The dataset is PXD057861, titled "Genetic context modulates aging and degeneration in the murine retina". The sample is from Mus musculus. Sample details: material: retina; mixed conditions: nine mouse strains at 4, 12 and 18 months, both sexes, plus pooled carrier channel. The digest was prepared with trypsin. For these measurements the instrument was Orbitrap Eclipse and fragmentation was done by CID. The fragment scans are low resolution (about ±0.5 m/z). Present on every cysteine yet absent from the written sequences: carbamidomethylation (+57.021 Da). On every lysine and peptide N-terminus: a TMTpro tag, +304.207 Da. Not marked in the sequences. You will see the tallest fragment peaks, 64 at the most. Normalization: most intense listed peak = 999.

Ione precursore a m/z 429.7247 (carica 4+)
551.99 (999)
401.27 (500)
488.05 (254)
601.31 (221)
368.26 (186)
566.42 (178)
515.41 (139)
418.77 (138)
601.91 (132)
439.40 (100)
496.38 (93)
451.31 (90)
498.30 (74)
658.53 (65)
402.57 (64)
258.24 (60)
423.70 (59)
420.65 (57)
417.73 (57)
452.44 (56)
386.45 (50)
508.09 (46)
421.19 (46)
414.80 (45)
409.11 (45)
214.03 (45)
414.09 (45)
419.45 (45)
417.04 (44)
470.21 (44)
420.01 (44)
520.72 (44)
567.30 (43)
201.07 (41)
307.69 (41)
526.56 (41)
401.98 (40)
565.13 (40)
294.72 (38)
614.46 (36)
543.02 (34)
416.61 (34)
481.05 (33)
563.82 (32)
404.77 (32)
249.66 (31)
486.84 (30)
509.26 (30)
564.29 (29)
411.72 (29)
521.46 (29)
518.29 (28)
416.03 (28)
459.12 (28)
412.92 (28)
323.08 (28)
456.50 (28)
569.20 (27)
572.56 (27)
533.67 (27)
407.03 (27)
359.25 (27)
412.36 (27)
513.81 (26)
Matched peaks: 401.27 = y3+ +PER | 515.41 = y4+ +N | 488.05 = b6++ | 551.99 = b7++ +Q | 601.31 = b8++ +V
Candidate: AFHNEAQVNPER (confidence 0.90)
Elemental formula: C68[13C]7H115N21[15N]2O23
Calculated mass: 1714.8712 Da
Precursor mass error: -0.9 ppm
Cleavages seen: 4 of 11
Source protein: T-complex protein 1 subunit alpha (Tcp1, P11983)
Neutral mass: 1714.870 Da